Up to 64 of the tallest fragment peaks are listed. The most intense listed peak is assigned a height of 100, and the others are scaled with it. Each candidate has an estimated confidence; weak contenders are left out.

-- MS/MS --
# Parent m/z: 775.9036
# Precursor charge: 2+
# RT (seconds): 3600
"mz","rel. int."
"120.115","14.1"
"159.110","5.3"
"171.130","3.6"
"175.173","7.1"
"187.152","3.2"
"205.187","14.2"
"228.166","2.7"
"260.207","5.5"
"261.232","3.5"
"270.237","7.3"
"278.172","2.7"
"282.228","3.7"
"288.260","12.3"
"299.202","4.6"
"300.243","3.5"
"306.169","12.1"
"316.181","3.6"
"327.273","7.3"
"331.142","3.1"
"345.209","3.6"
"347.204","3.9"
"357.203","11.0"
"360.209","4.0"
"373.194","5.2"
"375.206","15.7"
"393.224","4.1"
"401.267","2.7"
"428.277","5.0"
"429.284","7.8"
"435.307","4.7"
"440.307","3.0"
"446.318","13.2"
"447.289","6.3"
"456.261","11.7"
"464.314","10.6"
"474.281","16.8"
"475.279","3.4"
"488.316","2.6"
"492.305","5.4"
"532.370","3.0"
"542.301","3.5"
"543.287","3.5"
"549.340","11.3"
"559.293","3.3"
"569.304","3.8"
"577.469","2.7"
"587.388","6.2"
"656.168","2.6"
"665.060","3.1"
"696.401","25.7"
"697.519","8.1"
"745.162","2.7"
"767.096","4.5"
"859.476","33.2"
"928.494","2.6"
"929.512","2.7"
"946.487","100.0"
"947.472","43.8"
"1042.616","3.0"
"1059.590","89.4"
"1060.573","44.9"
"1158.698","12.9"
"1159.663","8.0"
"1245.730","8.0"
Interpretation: FGTSVLSYFNFLR - 0.60; or something else - 0.40
Measured neutral mass: 1549.793 Da
Annotated peaks: y7 at 946.487

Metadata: These are HCD spectra. Sample: chemically synthesised peptides.